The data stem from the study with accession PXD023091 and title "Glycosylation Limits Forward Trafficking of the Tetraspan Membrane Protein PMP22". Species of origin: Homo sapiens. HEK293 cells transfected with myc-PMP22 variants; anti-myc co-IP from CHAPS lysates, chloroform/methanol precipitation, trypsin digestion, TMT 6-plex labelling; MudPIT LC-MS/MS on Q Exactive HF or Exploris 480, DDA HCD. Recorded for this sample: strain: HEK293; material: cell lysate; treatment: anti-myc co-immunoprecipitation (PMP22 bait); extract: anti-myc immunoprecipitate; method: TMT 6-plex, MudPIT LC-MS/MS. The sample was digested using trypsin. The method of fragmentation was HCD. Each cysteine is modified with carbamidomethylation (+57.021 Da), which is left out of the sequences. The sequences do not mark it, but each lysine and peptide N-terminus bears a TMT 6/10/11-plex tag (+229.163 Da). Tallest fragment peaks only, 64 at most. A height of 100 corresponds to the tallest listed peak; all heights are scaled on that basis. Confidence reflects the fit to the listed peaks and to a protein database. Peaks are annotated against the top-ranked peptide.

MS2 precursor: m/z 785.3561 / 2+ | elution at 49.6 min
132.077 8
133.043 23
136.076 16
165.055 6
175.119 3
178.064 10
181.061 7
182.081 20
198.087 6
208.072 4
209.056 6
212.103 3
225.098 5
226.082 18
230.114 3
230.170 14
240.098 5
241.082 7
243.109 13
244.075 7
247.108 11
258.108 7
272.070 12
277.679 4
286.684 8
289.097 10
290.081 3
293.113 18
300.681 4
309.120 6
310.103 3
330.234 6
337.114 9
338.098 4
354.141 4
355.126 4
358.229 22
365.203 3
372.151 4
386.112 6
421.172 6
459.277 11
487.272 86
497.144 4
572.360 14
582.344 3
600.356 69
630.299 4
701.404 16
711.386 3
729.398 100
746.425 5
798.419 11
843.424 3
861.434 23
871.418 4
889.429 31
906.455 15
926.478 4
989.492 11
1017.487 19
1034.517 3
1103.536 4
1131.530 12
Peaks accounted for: y(1) +Y 182.081; b(1) +Q 358.229; b(2) +E 487.272; b(3) +I 600.356; b(4) +E 729.398; b(5) +C 889.429; b(6) +Q 1017.487; b(7) +N 1131.530; y(2)-18 293.113; y(3)-18 421.172; b(3)-18 582.344; b(4)-18 711.386; b(5)-18 871.418; a(1) 330.234; a(2) 459.277; a(3) 572.360; a(4) 701.404; a(5) 861.434; a(6) 989.492; a(7) 1103.536; int QE-28 230.114; int QE-18 240.098; int QN 243.109; int QE 258.108; int EC-18 272.070; int CQ 289.097; int EC 290.081; int NQE-18 354.141; int NQE 372.151; imm C(cam) 133.043; imm Y 136.076; tag ion 230.170
Matches:
1) QEIECQNQEY (0.99)
PTMs: only the fixed ones; Theoretical neutral mass: 1568.6980 Da; Mass error: -0.2 ppm; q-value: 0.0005; Organism: Homo sapiens; Observed mass: 1568.698 Da